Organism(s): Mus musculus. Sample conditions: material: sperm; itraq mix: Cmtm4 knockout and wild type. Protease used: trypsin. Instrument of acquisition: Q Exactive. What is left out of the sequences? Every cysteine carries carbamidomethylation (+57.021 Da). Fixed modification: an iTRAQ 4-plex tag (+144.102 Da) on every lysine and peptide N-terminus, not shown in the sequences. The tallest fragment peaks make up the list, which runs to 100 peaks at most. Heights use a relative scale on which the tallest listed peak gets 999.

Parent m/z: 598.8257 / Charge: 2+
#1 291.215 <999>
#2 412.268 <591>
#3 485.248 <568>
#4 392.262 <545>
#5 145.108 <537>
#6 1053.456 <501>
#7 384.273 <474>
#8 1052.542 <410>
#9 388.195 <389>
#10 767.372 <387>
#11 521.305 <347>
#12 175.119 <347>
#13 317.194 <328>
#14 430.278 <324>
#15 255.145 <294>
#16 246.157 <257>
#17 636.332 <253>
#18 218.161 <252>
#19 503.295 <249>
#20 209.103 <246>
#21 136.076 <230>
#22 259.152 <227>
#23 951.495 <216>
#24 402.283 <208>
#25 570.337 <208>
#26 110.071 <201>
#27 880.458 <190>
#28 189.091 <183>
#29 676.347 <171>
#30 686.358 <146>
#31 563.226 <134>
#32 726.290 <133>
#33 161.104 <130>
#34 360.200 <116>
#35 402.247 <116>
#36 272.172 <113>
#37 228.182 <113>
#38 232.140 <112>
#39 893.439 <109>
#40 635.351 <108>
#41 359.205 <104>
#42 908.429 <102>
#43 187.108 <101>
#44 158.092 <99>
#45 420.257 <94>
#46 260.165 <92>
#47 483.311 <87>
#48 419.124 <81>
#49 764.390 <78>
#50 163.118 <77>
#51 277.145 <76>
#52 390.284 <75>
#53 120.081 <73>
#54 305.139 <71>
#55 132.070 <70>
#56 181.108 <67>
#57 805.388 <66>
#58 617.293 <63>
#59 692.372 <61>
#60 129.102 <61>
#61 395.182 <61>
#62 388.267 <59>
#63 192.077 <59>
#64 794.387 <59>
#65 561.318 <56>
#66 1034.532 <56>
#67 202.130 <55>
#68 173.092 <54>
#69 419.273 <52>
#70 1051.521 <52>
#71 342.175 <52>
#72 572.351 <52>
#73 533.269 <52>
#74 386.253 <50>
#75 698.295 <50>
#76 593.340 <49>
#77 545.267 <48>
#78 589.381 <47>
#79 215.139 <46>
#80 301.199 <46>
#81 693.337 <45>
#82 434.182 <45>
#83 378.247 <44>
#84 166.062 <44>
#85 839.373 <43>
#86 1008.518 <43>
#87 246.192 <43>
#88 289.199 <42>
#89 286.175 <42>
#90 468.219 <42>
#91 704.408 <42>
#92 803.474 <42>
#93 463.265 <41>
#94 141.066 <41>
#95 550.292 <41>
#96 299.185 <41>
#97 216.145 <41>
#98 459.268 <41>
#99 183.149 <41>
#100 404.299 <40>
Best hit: TALMDETK (high)
Formula: C45[13C]6H89N11[15N]2O17S
Precursor mass error: +0.5 ppm
Share of listed intensity explained: 41%
Bond coverage: 7 of 7
From protein: Tetratricopeptide repeat protein 29 (Ttc29, Q80VM3)
Residues: 390-397
Taxon: Mus musculus
Residues the ladder does not order: none
Annotation: 291.215: y1; 412.268: b3-H2O; 392.262: y2; 145.108: intact tag; 767.372: y5; 521.305: y3; 317.194: b2; 430.278: b3; 246.157: b1; 636.332: y4; 218.161: a1; 503.295: y3-H2O; 951.495: y7; 402.283: a3; 880.458: y6; 676.347: b5; 805.388: b6; 561.318: b4; 289.199: a2; 299.185: b2-H2O